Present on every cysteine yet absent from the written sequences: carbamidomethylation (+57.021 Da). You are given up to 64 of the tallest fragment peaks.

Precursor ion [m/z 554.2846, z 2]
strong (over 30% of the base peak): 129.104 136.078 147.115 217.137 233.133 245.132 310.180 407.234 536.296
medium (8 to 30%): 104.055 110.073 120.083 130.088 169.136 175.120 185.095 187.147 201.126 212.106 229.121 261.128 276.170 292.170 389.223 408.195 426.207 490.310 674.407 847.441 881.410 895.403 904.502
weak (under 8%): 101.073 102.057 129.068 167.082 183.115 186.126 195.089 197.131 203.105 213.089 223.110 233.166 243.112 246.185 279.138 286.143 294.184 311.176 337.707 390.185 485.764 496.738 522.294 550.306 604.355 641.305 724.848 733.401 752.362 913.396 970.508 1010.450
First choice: M(ox)LNENPFVK, probability 0.99
Modifications: oxidation on M1
Molecular formula: C49H78N12O15S
Calculated mass: 1106.5430 Da
Error: +10.5 ppm
Bond coverage: 6 of 8
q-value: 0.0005
Protein match: N-acetyldiaminopimelate deacetylase (RAK27_06825, A0AAW9JS69)
Location: 1-9
Measured neutral mass: 1106.555 Da
Fragment ions: 102.06 immonium E; 104.06 immonium M; 120.08 immonium F; 129.10 y1-H2O; 130.09 y1-NH3; 147.12 y1; 197.13 b2-CH4SO; 233.13 a2; 246.19 y2; 261.13 b2; 311.18 b3-CH4SO; 490.31 y4; 604.36 y5; 733.40 y6; 847.44 y7

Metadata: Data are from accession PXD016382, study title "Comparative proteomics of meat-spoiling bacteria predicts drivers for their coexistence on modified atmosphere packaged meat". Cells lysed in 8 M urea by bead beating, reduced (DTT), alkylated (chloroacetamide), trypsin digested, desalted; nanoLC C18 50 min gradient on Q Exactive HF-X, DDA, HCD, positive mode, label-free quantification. Experimental condition: material: bacterial cells; medium: meat simulation medium; time: exponential growth phase. Proteolytic enzyme: trypsin. Fragment spectra were generated by HCD and measured on Q Exactive HF-X.